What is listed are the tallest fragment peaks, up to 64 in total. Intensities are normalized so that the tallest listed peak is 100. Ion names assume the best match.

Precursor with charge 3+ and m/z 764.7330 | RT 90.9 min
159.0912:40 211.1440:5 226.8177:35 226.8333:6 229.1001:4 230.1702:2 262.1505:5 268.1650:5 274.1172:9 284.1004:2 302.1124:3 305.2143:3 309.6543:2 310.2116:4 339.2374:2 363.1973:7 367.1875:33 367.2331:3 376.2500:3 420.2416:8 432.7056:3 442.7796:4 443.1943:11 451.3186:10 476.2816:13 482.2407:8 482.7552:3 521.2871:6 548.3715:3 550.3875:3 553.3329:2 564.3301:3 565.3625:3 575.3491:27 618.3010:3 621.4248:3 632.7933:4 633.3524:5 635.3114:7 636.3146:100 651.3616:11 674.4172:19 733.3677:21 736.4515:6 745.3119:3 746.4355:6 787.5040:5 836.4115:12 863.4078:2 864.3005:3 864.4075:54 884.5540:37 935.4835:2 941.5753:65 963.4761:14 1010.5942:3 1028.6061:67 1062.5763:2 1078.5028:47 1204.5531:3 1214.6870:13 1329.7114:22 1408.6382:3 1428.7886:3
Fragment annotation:
159.0912  imm. W
211.1440  internal PL
229.1001  internal PM
262.1505  y2+
268.1650  internal GPL
274.1172  internal WS
302.1124  internal DW
305.2143  cleaved tag
310.2116  internal PLV
363.1973  y3+
367.2331  internal GPLV
420.2416  b1+
442.7796  y8++
443.1943  internal DPMV
476.2816  y4+
521.2871  b2+
575.3491  y5+
618.3010  b3-H2O+
636.3146  b3+
674.4172  y6+
733.3677  b4+
787.5040  y7+
836.4115  a5+
864.4075  b5+
884.5540  y8+
935.4835  a6+
941.5753  y9+
963.4761  b6+
1010.5942  y10-H2O+
1028.6061  y10+
1078.5028  b7+
1214.6870  y11+
1329.7114  y12+
1408.6382  b10+
1428.7886  y13+
Sequences that fit:
- (tmtpro)-DTDPMVDWSGPLVVLTSR	very strong
Mass error: -0.9 ppm; Share of listed intensity explained: 78%; Bonds covered: 16 of 17; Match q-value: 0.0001; Taxon: Bdellovibrio bacteriovorus; Stretches of unproven order: S17-R18

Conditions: The sample originates from Bdellovibrio bacteriovorus HD100. Experimental condition: strain: HD100 and K-12 MG1655; material: cell pellet; genotype: wild type; medium: Ca/HEPES buffer. Proteins were cut into peptides with trypsin. Acquisition instrument: Orbitrap Fusion Lumos.